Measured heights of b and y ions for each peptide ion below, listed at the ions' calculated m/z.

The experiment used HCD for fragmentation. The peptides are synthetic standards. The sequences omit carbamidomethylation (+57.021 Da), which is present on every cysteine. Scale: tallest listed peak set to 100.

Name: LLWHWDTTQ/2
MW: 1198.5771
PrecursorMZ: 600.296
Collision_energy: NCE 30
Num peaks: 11
147.076 100 y1
227.175 8 b2
248.124 16 y2
349.172 2 y3
550.314 9 b4
650.278 3 y5
736.393 8 b5
851.420 9 b6
952.468 9 b7
973.416 10 y7
1086.500 2 y8

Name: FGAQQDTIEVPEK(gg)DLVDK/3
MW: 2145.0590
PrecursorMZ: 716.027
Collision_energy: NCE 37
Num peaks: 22
147.113 29 y1
205.097 58 b2
262.140 59 y2
276.134 20 b3
361.208 15 y3
404.193 27 b4
474.292 28 y4
529.280 66 y8++
532.251 15 b5
578.814 3 y9++
589.319 29 y5
647.278 21 b6
748.326 29 b7
750.401 3 y12++
831.457 31 y6
861.410 8 b8
893.436 4 b15++
960.500 20 y7
990.453 6 b9
1057.552 100 y8
1156.621 12 y9
1285.663 6 y10

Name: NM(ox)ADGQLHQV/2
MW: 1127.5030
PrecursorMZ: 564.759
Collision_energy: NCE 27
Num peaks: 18
118.086 2 y1
246.145 9 y2
262.086 84 b2
333.123 13 b3
383.204 23 y3
442.190 4 b8++
448.150 9 b4
496.288 15 y4
506.219 9 b9++
507.737 16 y9++
624.346 4 y5
633.230 3 b6
681.368 29 y6
746.314 3 b7
796.395 60 y7
867.432 100 y8
883.373 8 b8
1014.467 2 y9